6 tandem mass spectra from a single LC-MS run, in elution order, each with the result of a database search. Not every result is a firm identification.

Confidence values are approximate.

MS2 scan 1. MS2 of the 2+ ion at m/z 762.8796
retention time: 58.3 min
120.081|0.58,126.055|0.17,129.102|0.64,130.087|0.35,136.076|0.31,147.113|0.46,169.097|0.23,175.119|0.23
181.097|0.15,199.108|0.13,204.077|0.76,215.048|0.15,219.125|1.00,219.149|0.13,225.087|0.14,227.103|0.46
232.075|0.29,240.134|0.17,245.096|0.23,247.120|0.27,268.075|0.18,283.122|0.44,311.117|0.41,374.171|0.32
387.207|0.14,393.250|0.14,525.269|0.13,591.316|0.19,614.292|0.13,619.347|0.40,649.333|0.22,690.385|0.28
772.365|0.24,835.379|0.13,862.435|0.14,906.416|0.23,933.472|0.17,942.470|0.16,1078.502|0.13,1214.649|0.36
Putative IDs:
1) [Acetyl]-MHPAIAGDAPEFVK (confidence 65%)
2) none of these (confidence 35%)
Observed mass: 1523.745 Da
Fragment annotation:
ion	m/z
y1-H2O	129.10
Imm-F	120.08
y1	147.11
a2	283.12
b2	311.12
y5	619.35
y12	1214.65
y1-NH3	130.09
int. PEF	374.17
y6	690.39
b9	906.42
y9	933.47
y8	862.44
y3	393.25
int. PAIAGD	525.27
b8	835.38

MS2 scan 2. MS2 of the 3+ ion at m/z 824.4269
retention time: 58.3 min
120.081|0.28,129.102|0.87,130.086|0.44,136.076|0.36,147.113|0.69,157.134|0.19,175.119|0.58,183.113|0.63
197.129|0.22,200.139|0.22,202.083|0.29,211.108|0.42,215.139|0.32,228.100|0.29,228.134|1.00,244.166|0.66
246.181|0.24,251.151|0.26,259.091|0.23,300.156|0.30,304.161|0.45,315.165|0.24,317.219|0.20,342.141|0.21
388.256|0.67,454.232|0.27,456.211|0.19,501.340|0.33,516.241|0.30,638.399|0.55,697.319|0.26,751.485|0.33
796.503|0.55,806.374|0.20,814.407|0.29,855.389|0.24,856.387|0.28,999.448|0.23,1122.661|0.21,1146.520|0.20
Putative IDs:
1) LNSSAINM[Oxidation]KDEEGNSLLHIAAVK with an M+1 precursor (confidence 90%)
Chemical formula: C104H176N30O37S; Matched intensity: 45%; Backbone bonds with an ion: 10 of 22; Observed mass: 2470.259 Da (M+1 peak); Stretches of unproven order: L1-N2, S4-E12, G13-L16
Fragment annotation:
ion	m/z
b2	228.13
y1-H2O	129.10
y1	147.11
y4	388.26
y6	638.40
y1-NH3	130.09
b2-NH3	211.11
y7	751.49
y5	501.34
b3	315.17
y2	246.18
a2	200.14
y11	1122.66
y3	317.22
b5-NH3	456.21

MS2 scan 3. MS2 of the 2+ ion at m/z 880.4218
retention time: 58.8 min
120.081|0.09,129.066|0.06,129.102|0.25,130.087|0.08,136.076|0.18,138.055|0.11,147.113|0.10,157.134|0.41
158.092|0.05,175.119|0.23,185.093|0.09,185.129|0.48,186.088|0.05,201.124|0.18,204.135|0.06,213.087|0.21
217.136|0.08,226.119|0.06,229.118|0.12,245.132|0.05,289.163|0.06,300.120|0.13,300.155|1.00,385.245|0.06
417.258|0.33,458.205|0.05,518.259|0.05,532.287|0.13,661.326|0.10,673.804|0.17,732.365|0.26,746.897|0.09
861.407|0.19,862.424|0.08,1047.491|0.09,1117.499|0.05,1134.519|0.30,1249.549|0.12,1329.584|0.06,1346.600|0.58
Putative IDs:
1) ALDLPDSWEAEDKNR with an M+1 precursor (confidence 99%)
Chemical formula: C75H115N21O28; Matched intensity: 78%; Backbone bonds with an ion: 13 of 14; Observed mass: 1758.829 Da (M+1 peak); Stretches of unproven order: A1-L2
Fragment annotation:
ion	m/z
b3	300.16
y11	1346.60
b2	185.13
a2	157.13
y3	417.26
y9	1134.52
y6	732.37
y1	175.12
int. PD	213.09
y7	861.41
int. LD-CO	201.12
y11^2	673.80
int. PDS	300.12
y4	532.29
int. LD	229.12
y10	1249.55
y5	661.33
int. PD-CO	185.09
y8	1047.49
y2	289.16
y11-NH3	1329.58
y9-NH3	1117.50
y1-NH3	158.09

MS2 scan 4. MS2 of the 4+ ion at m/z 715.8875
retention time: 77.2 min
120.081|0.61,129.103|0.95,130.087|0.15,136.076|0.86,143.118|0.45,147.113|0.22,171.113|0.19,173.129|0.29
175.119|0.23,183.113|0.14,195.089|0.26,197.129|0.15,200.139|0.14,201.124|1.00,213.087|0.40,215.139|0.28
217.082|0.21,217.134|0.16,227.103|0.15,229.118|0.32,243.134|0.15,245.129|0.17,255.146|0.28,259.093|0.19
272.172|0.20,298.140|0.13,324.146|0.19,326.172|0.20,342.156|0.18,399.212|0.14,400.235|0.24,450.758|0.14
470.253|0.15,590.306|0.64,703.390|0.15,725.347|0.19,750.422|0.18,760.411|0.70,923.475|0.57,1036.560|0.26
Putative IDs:
1) HGFKPFITPDIAKEEILYGIGFNPR with an M+1 precursor (confidence 90%)
Chemical formula: C136H203N33O35; Matched intensity: 74%; Backbone bonds with an ion: 10 of 24; Observed mass: 2859.521 Da (M+1 peak); Stretches of unproven order: H1-G2, P5-I16, G21-N23
Fragment annotation:
ion	m/z
int. DI-CO	201.12
Imm-Y	136.08
y7	760.41
y5	590.31
Imm-F	120.08
y8	923.48
int. GI-CO	143.12
int. PD	213.09
int. DI	229.12
int. IT	215.14
y2-NH3	255.15
b2	195.09
y9	1036.56
y1	175.12
int. PDI	326.17
y2	272.17
int. EE	259.09
int. GI	171.11
b3-H2O	324.15
b3	342.16
int. PF	245.13
int. PF-CO	217.13
y6	703.39
b4	470.25
int. EI	243.13
int. IT-H2O	197.13
int. AK	200.14

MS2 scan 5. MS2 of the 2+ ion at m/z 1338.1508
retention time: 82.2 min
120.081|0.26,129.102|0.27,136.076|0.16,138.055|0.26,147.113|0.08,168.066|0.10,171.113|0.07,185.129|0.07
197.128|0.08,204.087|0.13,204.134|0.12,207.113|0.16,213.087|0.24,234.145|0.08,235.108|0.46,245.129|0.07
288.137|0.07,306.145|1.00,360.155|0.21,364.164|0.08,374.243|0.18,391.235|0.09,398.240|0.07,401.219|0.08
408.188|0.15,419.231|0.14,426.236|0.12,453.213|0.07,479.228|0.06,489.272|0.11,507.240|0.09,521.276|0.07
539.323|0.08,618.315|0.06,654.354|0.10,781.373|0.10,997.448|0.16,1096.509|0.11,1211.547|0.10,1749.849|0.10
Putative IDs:
1) SFALFPDFPTGGLIDVSEYEDGLGK with an M+1 precursor (confidence 99%)
Chemical formula: C124H180N26O40; Matched intensity: 78%; Backbone bonds with an ion: 13 of 24; Observed mass: 2674.287 Da (M+1 peak); Stretches of unproven order: S1-F2, F5-F8, P9-I14, S17-E18, G22-L23
Fragment annotation:
ion	m/z
b3	306.15
b2	235.11
y1-H2O	129.10
Imm-F	120.08
int. PD	213.09
int. FPD	360.16
y4	374.24
y9	997.45
Imm-Y	136.08
a2	207.11
b4	419.23
int. PTGGL	426.24
y2	204.13
y5	489.27
y10	1096.51
y11	1211.55
y7	781.37
y17	1749.85
a4	391.24
y1	147.11
int. PTGGLI	539.32
b4-H2O	401.22
int. AL	185.13
b3-H2O	288.14
int. FP	245.13
int. GL	171.11
y6	618.32

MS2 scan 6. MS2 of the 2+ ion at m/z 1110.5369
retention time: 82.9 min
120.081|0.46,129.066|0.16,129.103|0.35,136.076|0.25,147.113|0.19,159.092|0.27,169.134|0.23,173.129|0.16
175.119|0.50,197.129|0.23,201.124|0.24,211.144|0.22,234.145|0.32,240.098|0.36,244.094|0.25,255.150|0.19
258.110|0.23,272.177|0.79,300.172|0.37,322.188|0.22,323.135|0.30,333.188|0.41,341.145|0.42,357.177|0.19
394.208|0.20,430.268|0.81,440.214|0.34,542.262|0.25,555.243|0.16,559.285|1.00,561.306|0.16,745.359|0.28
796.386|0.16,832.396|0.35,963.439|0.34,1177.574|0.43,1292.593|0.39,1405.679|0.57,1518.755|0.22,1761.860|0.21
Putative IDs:
1) EQTVDQIIDTIMSWPEGTR with an M+1 precursor (confidence 99%)
Chemical formula: C95H151N25O34S; Matched intensity: 59%; Backbone bonds with an ion: 12 of 18; Observed mass: 2219.059 Da (M+1 peak); Stretches of unproven order: E1-Q2, T3-V4, D5-Q6, T10-I11, P15-E16, G17-T18
Fragment annotation:
ion	m/z
y5	559.29
y12	1405.68
y1	175.12
y10	1177.57
b3-H2O	341.15
y3	333.19
y11	1292.59
b2-H2O	240.10
y7	832.40
y8	963.44
b4-H2O	440.21
y6	745.36
Imm-W	159.09
int. DQ	244.09
y5-NH3	542.26
int. TV	201.12
b2	258.11
y13	1518.76
y15	1761.86
int. DQI	357.18
b7-H2O	796.39
int. TV-CO	173.13
b5-H2O	555.24

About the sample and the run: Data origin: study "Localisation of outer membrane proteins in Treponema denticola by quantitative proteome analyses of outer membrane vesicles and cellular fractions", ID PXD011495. Organism of origin: Treponema denticola ATCC 35405. SDS-PAGE for 6 min, in-gel trypsin digestion, Orbitrap (Q Exactive) LC-MS/MS, label-free quantification with MaxQuant. Sample details: strain: ATCC 35405. The sample was digested using trypsin. Recorded with HCD fragmentation (instrument: Q Exactive).